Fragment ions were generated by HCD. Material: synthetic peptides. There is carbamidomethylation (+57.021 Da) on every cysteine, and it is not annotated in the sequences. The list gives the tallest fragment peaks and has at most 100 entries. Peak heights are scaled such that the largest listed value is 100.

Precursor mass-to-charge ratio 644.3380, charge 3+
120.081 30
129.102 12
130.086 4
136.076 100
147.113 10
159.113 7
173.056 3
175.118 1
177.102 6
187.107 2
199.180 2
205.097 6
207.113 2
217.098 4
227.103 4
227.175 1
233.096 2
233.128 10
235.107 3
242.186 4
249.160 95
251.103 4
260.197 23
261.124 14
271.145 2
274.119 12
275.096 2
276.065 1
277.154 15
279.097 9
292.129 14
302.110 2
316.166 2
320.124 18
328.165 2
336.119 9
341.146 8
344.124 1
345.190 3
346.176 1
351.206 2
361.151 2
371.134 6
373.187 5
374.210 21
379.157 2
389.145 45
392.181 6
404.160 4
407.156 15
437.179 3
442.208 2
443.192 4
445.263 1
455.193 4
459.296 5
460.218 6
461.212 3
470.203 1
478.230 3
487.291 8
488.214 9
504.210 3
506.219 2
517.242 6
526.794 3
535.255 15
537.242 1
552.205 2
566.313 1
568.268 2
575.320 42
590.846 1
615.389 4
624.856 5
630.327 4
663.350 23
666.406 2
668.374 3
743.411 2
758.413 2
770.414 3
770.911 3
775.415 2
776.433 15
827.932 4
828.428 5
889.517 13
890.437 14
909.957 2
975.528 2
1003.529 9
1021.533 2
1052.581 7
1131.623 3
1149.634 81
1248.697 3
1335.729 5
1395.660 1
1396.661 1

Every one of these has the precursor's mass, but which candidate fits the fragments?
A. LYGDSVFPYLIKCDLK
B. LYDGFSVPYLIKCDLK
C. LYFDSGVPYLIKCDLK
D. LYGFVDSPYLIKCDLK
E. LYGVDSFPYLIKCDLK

Candidate B: LYDGFSVPYLIKCDLK.

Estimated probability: 0.99
Labelled peaks: 147.113 = y1 | 260.197 = y2 | 535.255 = y4 | 663.350 = y5 | 776.433 = y6 | 889.517 = y7 | 445.263 = y7^2 | 1052.581 = y8 | 526.794 = y8^2 | 1149.634 = y9 | 575.320 = y9^2 | 1248.697 = y10 | 624.856 = y10^2 | 1335.729 = y11 | 668.374 = y11^2 | 770.414 = y13^2 | 827.932 = y14^2 | 277.154 = b2 | 392.181 = b3 | 129.102 = y1-18 | 130.086 = y1-17 | 242.186 = y2-18 | 517.242 = y4-18 | 1131.623 = y9-18 | 566.313 = y9-18^2 | 249.160 = a2 | 159.113 = int(SV-28) | 173.056 = int(DG) | 177.102 = int(GF-28) | 187.107 = int(SV) | 199.180 = int(LI-28) | 205.097 = int(GF) | 207.113 = int(FS-28) | 217.098 = int(FS-18) | 227.175 = int(LI) | 233.128 = int(PY-28) | 235.107 = int(FS) | 251.103 = int(YD-28) | 261.124 = int(PY) | 274.119 = int(GFS-18) | 276.065 = int(CD) | 279.097 = int(YD) | 292.129 = int(GFS) | 320.124 = int(DGF) | 336.119 = int(YDG) | 374.210 = int(PYL) | 404.160 = int(KCD) | 407.156 = int(DGFS) | 487.291 = int(PYLI) | 615.389 = int(PYLIK) | 775.415 = int(PYLIKC) | 120.081 = F immonium | 136.076 = Y immonium | 770.911 = y13^2 isotope | 828.428 = y14^2 isotope